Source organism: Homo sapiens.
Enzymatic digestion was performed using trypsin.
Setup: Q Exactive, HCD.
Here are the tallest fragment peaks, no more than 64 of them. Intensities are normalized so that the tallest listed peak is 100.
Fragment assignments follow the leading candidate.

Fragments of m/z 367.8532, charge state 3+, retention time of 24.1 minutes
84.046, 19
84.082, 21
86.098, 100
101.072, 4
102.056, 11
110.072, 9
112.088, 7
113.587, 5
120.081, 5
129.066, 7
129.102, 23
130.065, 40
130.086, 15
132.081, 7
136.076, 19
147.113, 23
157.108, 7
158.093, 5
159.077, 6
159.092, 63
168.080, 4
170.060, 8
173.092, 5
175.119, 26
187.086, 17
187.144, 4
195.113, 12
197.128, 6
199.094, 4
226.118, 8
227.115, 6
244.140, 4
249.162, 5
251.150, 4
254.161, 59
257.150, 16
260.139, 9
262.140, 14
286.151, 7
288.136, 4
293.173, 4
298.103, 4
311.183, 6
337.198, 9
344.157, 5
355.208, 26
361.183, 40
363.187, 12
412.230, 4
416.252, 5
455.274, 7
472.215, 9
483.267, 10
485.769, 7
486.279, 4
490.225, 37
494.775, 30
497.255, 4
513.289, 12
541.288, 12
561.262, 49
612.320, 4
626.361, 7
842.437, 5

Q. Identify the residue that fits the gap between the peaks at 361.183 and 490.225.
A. The interval measures 129.042 and matches glutamate (E), residue mass 129.043.

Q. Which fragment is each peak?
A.
175.119 → y1
361.183 → y2
490.225 → y3
561.262 → y4
254.161 → b2
355.208 → b3
541.288 → b4
612.320 → b5
157.108 → y1-H2O
158.093 → y1-NH3
344.157 → y2-NH3
472.215 → y3-H2O
337.198 → b3-H2O
262.140 → b4-H2O(2+)
513.289 → a4
84.046 → imm. E-H2O
102.056 → imm. E
112.088 → imm. R-NH3
159.092 → imm. W

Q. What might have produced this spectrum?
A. RPTWAEE[+57.0215]R
Reliability: 90%
Lower-ranked matches: n/a

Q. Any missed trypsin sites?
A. Zero.

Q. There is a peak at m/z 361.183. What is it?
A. That peak, m/z 361.183, is y2: the last 2 residues (ER), charge 1+.